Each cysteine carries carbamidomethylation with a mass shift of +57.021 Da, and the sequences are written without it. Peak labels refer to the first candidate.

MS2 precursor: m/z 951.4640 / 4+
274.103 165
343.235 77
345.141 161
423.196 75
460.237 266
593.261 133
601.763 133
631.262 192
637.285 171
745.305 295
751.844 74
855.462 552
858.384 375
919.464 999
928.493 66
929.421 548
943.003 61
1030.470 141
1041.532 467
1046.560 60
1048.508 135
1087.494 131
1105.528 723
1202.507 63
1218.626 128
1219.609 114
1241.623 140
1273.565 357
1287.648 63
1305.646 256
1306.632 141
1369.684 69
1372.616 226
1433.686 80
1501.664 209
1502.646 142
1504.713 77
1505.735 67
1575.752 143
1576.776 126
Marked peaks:
423.196 → y3
919.464 → y8
460.237 → y8++
1048.508 → y9
1105.528 → y10
1218.626 → y11
1305.646 → y12
1433.686 → y13
1504.713 → y14
1575.752 → y15
631.262 → b5
745.305 → b6
858.384 → b7
929.421 → b8
1030.470 → b9
1087.494 → b10
1202.507 → b11
601.763 → b11++
1273.565 → b12
637.285 → b12++
1372.616 → b13
1501.664 → b14
855.462 → y8-CH4SO
1041.532 → y10-CH4SO
1287.648 → y12-H2O
593.261 → b11-NH3++
1369.684 → b28-NH3++
274.103 → int TGD
345.141 → int ATGD
What it could be:
  HCYGINLATGDAVEVGEAVGTIAAQSIGEPGTQLTM[+15.9949]R	99%
Mass error: -0.9 ppm
Explained intensity: 87%
Species: Streptococcus mutans

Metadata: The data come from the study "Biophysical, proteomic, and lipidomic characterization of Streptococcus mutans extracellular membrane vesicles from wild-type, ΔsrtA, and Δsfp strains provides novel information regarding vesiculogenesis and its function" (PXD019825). Taxon: Streptococcus mutans serotype C. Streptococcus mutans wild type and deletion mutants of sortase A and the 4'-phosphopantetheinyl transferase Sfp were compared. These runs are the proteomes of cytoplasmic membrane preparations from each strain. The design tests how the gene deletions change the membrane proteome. Experimental condition: material: cytoplasmic membrane; medium: Terleckyj defined medium; genotype: sfp deletion. Protease: trypsin. Spectrometer: Q Exactive HF.